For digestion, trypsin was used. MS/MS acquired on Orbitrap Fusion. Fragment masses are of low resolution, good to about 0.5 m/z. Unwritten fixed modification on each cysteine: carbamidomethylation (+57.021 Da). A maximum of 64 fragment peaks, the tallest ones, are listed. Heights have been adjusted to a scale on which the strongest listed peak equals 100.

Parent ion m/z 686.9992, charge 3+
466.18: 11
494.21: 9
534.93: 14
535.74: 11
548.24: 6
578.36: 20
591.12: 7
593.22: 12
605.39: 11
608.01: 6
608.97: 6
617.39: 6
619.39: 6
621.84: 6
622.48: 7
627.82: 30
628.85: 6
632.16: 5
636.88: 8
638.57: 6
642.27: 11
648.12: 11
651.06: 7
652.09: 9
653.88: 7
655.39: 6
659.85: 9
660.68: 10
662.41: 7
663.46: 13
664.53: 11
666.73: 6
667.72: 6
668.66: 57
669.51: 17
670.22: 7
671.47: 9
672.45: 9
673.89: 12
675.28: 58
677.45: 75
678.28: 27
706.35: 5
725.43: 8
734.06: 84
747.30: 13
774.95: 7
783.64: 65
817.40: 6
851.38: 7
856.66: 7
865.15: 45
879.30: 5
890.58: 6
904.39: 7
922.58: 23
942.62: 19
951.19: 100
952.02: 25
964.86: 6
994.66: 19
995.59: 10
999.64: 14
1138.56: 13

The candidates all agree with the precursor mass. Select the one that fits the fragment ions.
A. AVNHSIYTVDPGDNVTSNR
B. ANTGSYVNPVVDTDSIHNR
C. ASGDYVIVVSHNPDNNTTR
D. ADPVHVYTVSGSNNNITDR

It is C, ASGDYVIVVSHNPDNNTTR. The b and y ion matches total 4 for A, 4 for B, 20 for C and 5 for D.

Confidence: very strong
Ion assignments: y8^2 or a5 at 466.18 | b5 at 494.21 | y9^2 at 534.93 | y10^2 at 578.36 | b6 at 593.22 | y5 at 605.39 | b12^2 at 621.84 | y11^2 at 627.82 | y18^3 at 663.46 | y12^2 at 677.45 | b7 at 706.35 | y13^2 at 734.06 | y14^2 at 783.64 | y7 at 817.40 | y15^2 at 865.15 | b9 at 904.39 | y16^2 at 922.58 | y17^2 at 951.19 | y18^2 at 994.66